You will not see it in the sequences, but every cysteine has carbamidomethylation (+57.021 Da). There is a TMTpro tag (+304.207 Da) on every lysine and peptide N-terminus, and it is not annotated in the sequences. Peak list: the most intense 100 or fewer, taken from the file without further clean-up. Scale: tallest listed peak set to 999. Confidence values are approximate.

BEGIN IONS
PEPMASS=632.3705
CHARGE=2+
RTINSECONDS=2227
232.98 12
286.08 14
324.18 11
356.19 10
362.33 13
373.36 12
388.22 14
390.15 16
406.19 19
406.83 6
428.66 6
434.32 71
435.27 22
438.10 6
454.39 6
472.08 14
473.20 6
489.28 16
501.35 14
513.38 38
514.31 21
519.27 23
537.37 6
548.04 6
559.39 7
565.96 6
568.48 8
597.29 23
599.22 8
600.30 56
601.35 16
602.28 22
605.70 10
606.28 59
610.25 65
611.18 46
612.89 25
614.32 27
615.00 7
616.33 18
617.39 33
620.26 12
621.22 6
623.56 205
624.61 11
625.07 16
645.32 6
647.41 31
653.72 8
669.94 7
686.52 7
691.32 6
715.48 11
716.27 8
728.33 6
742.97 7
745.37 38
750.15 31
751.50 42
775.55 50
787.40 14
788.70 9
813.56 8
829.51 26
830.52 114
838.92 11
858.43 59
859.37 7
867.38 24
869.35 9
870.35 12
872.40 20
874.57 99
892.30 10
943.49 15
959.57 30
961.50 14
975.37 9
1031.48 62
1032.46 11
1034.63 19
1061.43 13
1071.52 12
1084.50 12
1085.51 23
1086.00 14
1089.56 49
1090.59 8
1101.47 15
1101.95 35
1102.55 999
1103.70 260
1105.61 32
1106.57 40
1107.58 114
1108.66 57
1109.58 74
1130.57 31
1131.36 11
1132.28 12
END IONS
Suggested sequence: TIQQVSQR
Est. probability: 99%
Runners-up: none close
PTMs: only the fixed ones; Formula: C47[13C]7H95N15[15N]2O17; Theoretical neutral mass: 1262.7267 Da; Precursor mass error: -0.2 ppm; Cleavages seen: 6 of 7; From protein: Oxidation resistance protein 1 (Oxr1, Q4KMM3); Taxon: Mus musculus; Order not fixed by the main ion series: S6-Q7
Explained peaks: 617.39 (y5), 745.37 (y6 +Q), 858.43 (y7 +I), 519.27 (b2 +TI), 647.41 (b3 +Q), 775.55 (b4 +Q), 874.57 (b5 +V), 1089.56 (b7 +SQ), 600.30 (y5-NH3), 623.56 (prec-H2O^2), 601.35 (y5-NH3 isotope), 859.37 (y7 isotope), 1090.59 (b7 isotope)

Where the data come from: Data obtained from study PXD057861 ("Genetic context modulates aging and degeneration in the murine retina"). The sample originates from Mus musculus. Conditions of this sample: material: retina; mixed conditions: nine mouse strains at 4, 12 and 18 months, both sexes, plus pooled carrier channel. Digestion: trypsin. MS/MS on Orbitrap Eclipse, fragmentation by CID. Low-resolution MS/MS; allow 0.5 m/z on fragment masses.